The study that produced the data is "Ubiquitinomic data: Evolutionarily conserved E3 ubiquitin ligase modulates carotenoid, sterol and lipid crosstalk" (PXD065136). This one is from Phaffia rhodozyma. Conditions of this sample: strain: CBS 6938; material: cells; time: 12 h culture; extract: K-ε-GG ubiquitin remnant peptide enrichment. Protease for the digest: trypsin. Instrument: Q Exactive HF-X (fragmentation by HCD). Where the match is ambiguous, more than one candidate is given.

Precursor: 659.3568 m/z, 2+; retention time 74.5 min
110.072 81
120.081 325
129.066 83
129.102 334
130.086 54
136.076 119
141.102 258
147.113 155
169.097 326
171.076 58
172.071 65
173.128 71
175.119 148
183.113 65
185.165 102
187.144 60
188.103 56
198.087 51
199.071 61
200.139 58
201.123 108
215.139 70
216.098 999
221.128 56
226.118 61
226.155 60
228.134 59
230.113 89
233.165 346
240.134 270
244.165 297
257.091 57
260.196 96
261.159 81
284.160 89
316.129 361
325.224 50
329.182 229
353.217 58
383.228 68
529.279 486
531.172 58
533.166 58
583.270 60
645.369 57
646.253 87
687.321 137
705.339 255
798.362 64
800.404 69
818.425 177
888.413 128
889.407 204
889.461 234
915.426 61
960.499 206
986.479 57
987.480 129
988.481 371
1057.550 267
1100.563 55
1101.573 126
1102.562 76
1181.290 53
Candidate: FLPAALSNDEIK
Assignment confidence: near certain
Mods: none; Molecular formula: C60H96N14O19; Intensity explained: 35%; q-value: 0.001; Protein: Altered inheritance of mitochondria protein 41 (AIM41, A0A0F7SRJ7); Residues: 116-127; Organism: Phaffia rhodozyma
Peak labels:
120.081	immonium F
129.102	y_1-H2O+
130.086	y_1-NH3+
147.113	y_1+
233.165	a_2+
240.134	int. PAA
260.196	y_2+
261.159	b_2+
353.217	int. LPAA
529.279	y_10++
705.339	y_6+
818.425	y_7+
889.461	y_8+
960.499	y_9+
1057.550	y_10+